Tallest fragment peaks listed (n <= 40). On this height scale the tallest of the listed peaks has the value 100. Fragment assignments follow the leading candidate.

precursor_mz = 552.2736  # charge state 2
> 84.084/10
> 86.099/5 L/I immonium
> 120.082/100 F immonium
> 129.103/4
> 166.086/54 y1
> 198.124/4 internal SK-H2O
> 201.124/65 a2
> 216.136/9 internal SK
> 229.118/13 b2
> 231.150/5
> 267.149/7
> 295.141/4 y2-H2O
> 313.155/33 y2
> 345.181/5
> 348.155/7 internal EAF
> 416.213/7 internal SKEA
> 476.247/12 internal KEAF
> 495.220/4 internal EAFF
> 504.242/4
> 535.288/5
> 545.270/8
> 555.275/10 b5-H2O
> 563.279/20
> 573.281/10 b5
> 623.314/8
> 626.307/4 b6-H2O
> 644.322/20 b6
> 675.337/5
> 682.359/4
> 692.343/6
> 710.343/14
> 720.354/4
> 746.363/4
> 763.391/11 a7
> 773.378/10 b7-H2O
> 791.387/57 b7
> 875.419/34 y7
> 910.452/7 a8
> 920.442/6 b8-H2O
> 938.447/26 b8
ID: DLSKEAFFF (confident, 99%)
Modifications: none | Monoisotopic mass: 1102.5335 Da | Precursor error: -0.8 ppm | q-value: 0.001 | Protein's organism: Homo sapiens | Neutral mass: 1102.533 Da

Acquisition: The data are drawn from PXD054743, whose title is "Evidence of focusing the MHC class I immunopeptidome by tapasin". The sample derives from Homo sapiens. Recorded for this sample: strain: LCL 721.220; material: B-lymphoblast cell line; genotype: HLA-B*44:05 W147A mutant with tapasin; extract: MHC class I immunoaffinity purified peptides, acid eluted; fraction: 4. No enzymatic digestion preceded the measurement of these peptides. Instrument used: TripleTOF 5600.